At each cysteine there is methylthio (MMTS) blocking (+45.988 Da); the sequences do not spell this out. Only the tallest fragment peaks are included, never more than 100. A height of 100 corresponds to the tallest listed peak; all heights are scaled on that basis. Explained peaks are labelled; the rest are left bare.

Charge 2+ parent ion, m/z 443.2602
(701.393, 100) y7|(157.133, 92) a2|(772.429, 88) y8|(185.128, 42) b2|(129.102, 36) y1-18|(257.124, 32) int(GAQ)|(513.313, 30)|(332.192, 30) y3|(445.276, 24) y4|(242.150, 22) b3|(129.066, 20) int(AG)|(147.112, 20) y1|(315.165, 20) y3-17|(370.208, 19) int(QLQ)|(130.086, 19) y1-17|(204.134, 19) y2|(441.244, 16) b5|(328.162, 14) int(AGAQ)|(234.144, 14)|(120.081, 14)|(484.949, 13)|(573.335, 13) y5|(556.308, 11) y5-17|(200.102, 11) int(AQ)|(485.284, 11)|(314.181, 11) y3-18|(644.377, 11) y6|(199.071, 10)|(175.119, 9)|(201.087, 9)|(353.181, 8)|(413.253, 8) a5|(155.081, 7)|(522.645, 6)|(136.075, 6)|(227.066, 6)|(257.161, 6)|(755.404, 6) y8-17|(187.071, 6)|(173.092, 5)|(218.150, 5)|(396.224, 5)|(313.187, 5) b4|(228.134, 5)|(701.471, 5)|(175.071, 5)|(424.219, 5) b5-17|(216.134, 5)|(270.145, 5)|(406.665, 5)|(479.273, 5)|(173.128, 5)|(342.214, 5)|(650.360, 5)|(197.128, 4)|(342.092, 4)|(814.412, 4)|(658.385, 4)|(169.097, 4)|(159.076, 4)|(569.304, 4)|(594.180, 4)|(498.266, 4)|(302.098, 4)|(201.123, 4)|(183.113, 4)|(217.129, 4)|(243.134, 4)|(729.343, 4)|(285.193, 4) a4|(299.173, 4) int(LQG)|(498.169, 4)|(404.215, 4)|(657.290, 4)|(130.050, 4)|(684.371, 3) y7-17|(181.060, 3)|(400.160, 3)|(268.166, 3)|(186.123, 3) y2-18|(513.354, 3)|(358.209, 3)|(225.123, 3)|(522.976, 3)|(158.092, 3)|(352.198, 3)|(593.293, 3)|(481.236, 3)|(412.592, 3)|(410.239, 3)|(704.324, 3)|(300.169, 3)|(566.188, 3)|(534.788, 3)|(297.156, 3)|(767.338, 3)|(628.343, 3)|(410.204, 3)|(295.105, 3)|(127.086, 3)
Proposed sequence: IAGAQLQGK (confidence 99%)
PTMs: none | Chemical formula: C38H68N12O12 | Calculated monoisotopic mass: 884.5080 Da | Precursor error: -2.4 ppm | Backbone bonds with an ion: 8 of 8 | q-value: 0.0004 | Peptide ends: one end was not made by the enzyme | Residues whose order the peaks leave open: none

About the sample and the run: Organism: Marchantia polymorpha. Proteolysis was carried out with trypsin. How were the spectra acquired? On Orbitrap Exploris 480, using HCD.